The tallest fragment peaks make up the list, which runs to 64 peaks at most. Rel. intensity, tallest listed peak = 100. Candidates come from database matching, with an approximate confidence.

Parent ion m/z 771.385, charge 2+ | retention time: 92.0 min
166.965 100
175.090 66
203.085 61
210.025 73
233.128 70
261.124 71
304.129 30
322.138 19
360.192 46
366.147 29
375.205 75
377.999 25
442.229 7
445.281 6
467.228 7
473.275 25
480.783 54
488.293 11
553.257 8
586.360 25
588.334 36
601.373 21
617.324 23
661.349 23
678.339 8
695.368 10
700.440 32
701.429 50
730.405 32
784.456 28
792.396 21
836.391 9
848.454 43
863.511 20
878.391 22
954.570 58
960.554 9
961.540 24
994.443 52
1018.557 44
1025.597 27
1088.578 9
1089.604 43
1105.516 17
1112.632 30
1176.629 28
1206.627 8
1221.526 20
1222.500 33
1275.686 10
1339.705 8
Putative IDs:
* MAYSAGLM(ox)IDNVLK [99%]
Mods: oxidation on M8
Chemical formula: C67H112N16O21S2
Matched intensity: 38%
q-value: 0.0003
Order not fixed by the main ion series: M1-A2, D10-K14
Ions assigned:
166.965 100 unknown
175.090 66 a2
203.085 61 b2
210.025 73 unknown
233.128 70 unknown
261.124 71 unknown
304.129 30 internal AYS-H2O
322.138 19 internal AYS
360.192 46 unknown
366.147 29 b3
375.205 75 unknown
377.999 25 unknown
442.229 7 internal IDNV
445.281 6 unknown
467.228 7 unknown
473.275 25 unknown
480.783 54 unknown
488.293 11 unknown
553.257 8 unknown
586.360 25 unknown
588.334 36 y5
601.373 21 unknown
617.324 23 unknown
661.349 23 y12-H2O(2+)
678.339 8 unknown
695.368 10 unknown
700.440 32 unknown
701.429 50 y6
730.405 32 unknown
784.456 28 y7-CH4SO
792.396 21 unknown
836.391 9 unknown
848.454 43 y7
863.511 20 unknown
878.391 22 unknown
954.570 58 unknown
960.554 9 unknown
961.540 24 y8
994.443 52 unknown
1018.557 44 y9
1025.597 27 y10-CH4SO
1088.578 9 unknown
1089.604 43 y10
1105.516 17 unknown
1112.632 30 y11-CH4SO
1176.629 28 y11
1206.627 8 unknown
1221.526 20 unknown
1222.500 33 unknown
1275.686 10 y12-CH4SO
1339.705 8 y12

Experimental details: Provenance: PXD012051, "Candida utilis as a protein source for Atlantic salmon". Species: Salmo salar. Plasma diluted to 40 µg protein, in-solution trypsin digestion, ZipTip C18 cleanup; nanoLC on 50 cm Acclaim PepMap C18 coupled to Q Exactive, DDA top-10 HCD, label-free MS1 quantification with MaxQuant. Recorded for this sample: material: blood plasma. The enzyme used for digestion was trypsin. Spectra from Q Exactive.